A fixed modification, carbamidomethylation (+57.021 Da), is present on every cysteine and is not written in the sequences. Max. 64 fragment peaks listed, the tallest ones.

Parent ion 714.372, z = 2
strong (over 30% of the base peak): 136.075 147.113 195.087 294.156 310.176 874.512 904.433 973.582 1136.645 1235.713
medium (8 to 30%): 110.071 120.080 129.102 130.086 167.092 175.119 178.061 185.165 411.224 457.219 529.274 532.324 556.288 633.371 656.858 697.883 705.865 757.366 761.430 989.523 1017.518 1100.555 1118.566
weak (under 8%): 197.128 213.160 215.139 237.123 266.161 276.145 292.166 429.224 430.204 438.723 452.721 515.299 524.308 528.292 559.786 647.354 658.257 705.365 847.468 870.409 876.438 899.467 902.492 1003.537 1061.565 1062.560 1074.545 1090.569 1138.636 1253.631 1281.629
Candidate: DGTRVPMFLTYK - firm
Modifications: none | Elemental formula: C65H102N16O18S | Bond coverage: 8 of 11 | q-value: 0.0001
Fragment assignments:
* 120.080 = imm. F
* 129.102 = y1-H2O
* 130.086 = y1-NH3
* 136.075 = imm. Y
* 147.113 = y1
* 197.128 = int. VP
* 215.139 = int. LT
* 292.166 = y2-H2O
* 310.176 = y2
* 411.224 = y3
* 430.204 = b4
* 452.721 = b8++
* 524.308 = y4
* 529.274 = b5
* 559.786 = b10++
* 656.858 = y11++
* 705.365 = p-H2O++
* 705.865 = p-H2O++ 13C
* 757.366 = b7
* 876.438 = a8
* 899.467 = y7
* 904.433 = b8
* 989.523 = a9
* 1017.518 = b9
* 1090.569 = a10
* 1100.555 = b10-H2O
* 1118.566 = b10
* 1253.631 = a11
* 1281.629 = b11

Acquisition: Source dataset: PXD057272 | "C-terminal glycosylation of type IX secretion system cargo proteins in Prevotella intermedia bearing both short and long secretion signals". The sample was sourced from Prevotella intermedia ATCC 25611 = DSM 20706. Recorded for this sample: strain: ATCC 25611; medium: brain-heart infusion and tryptic soy broth with hemin, vitamin K and cysteine; time: 24 h growth. Peptides were generated by digestion with trypsin. Mass spectrometer: Orbitrap Fusion Lumos.